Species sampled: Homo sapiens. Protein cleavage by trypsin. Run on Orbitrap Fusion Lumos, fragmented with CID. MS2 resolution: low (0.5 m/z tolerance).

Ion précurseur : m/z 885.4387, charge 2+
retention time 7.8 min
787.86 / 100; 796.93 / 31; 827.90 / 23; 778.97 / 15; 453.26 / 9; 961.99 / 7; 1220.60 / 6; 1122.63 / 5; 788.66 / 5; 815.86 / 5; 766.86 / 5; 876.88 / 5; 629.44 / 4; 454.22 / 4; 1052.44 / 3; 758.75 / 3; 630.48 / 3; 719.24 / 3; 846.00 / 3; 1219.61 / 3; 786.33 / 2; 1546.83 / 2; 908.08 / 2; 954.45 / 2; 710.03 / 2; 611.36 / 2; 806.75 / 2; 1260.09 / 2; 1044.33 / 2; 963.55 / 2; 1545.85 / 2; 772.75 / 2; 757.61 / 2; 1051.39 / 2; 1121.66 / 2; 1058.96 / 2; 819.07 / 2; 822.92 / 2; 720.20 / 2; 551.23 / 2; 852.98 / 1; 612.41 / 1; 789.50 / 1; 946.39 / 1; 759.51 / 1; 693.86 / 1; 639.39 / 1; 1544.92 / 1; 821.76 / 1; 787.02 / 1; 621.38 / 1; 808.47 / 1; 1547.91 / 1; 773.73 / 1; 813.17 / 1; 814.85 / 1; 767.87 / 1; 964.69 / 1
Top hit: (tmt)-GPS(ph)PAPASS(ph)PK(tmt)R 90%; else (tmt)-GPS(ph)PAPAS(ph)SPK(tmt)R 5%
Modifications: a TMT 6/10/11-plex tag on the N-terminus, phosphorylation on S3, phosphorylation on S9 and a TMT 6/10/11-plex tag on K11
Elemental formula: C65[13C]8H124N18[15N]2O26P2
Precursor error: -2.9 ppm
Intensity explained: 13%
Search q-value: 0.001
Observed mass: 1768.863 Da
Assigned peaks for the first candidate:
* 453.26 = b3-98
* 454.22 = b3-98 M+1
* 621.38 = b5-98
* 629.44 = y3
* 719.24 = b5
* 720.20 = b5 M+1
* 954.45 = y6
* 1121.66 = y9-98
* 1122.63 = y8
* 1219.61 = y9
* 1220.60 = b10-18